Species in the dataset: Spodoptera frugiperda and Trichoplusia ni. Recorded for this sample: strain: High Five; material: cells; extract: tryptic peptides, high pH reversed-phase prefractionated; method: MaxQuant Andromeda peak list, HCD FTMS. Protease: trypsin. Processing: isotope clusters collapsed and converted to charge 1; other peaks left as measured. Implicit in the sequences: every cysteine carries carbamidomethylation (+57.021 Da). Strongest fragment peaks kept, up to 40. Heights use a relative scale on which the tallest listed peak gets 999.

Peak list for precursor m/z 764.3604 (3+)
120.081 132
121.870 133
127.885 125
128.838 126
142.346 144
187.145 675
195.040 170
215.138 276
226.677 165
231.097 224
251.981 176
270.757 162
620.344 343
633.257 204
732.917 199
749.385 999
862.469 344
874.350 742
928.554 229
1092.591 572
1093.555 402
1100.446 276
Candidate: TLNADDEDPEVTEIESLCIK [highly likely, 90%]
PTMs: only the fixed ones
Chemical formula: C95H155N23O40S
Calculated mass: 2290.0522 Da
Bond coverage: 6 of 19
Taxon: Trichoplusia ni
Fragment annotation: 187.145 [a2]; 215.138 [b2]; 231.097 [internal TE]; 620.344 [y5]; 749.385 [y6]; 862.469 [y7]; 874.350 [b8]; 1100.446 [b10]